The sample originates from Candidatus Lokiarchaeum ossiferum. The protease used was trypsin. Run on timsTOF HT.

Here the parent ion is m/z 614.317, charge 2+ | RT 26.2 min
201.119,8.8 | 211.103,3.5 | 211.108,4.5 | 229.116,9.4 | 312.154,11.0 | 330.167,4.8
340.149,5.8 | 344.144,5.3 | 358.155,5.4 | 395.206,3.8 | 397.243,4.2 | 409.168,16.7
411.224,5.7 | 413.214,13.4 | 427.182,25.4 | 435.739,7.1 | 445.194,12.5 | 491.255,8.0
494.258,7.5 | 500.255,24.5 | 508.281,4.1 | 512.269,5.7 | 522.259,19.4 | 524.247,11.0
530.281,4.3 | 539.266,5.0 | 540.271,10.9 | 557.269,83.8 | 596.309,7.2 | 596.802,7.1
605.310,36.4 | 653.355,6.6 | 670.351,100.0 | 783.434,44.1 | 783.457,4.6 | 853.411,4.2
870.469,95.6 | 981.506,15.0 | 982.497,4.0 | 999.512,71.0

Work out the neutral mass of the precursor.
The value is 1226.619 Da, the product of (m/z − 1.00728) and 2.

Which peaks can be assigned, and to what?
y3 +HEK 413.214
y5 +GS 557.269
y6 +I 670.351
y7 +L 783.434
y8 +S 870.469
y8²⁺ 435.739
y9 +E 999.512
b2 +EV 229.116
b4 +ES 445.194
y3-H2O 395.206
y9-H2O 981.506
y9-NH3 982.497
y9-H2O²⁺ 491.255
b2-H2O 211.108
b3-H2O 340.149
b4-H2O 427.182
b5-H2O 540.271
b6-H2O 653.355
a3 330.167
prec-H2O²⁺ 605.310

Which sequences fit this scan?
EVESLIGSHEK (very strong)

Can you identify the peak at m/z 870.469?
The peak at m/z 870.469 is the ion y8, which here means the last 8 residues (SLIGSHEK), charge 1+.